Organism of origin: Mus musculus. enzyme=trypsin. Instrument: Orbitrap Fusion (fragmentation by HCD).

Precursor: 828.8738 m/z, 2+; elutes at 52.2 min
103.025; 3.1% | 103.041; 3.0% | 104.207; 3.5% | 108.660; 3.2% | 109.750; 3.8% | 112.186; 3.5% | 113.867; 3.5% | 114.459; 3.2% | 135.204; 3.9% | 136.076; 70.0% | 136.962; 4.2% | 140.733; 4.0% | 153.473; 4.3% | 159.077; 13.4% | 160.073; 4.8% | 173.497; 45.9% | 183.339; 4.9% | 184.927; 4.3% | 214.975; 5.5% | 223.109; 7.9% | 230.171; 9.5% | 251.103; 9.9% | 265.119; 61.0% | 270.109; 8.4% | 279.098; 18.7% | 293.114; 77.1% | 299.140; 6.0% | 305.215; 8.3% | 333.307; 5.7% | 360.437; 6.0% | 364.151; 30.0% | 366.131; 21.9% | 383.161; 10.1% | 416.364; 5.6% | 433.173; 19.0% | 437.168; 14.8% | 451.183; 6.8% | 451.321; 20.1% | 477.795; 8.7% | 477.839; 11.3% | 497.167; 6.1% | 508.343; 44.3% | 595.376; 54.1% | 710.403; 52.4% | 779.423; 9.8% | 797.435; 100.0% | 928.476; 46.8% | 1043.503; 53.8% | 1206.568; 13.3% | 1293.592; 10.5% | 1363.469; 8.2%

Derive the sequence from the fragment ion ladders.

The uncharged mass of the precursor at m/z 828.8738 (2+) is 1655.733 Da.

y ladder from the C-terminus, baseline water + proton = 19.018:
y1 451.321: +432.303 = K(+304.21)
y2 508.343: +57.022 = G
y3 595.376: +87.033 = S
y4 710.403: +115.027 = D
y5 797.435: +87.032 = S
y6 928.476: +131.041 = M
y7 1043.503: +115.027 = D
y8 1206.568: +163.065 = Y
y9 1293.592: +87.024 = S
Interval from the last y ion to the full peptide (MH+): 363.15 = residues not identified by this step

b ions, from the N-terminus, starting at a proton (1.007):
b2 293.114: +292.107 = a gap, perhaps E + Y
b3 364.151: +71.037 = A
b4 451.183: +87.032 = S

Combined: <292.107>ASYDMSDSGK[+304.2071]. These steps give only the mass of each gap.

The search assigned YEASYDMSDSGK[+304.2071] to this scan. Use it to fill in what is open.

292.107 = YE (calculated 292.106)
The peptide's calculated mass is 1655.731 Da.

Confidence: 0.99
Matched peaks: 797.435 is y5+; 293.114 is b2+; 136.076 is Imm-Y; 265.119 is a2+; 595.376 is y3+; 1043.503 is y7+; 710.403 is y4+; 928.476 is y6+; 508.343 is y2+; 364.151 is b3+; 366.131 is internal SYD; 451.321 is y1+; 433.173 is b4-H2O+; 279.098 is internal YD; 437.168 is internal ASYD; 159.077 is internal AS; 1206.568 is y8+; 1293.592 is y9+; 251.103 is internal SY; 779.423 is y5-H2O+; 305.215 is intact tag; 223.109 is internal SY-CO; 451.183 is b4+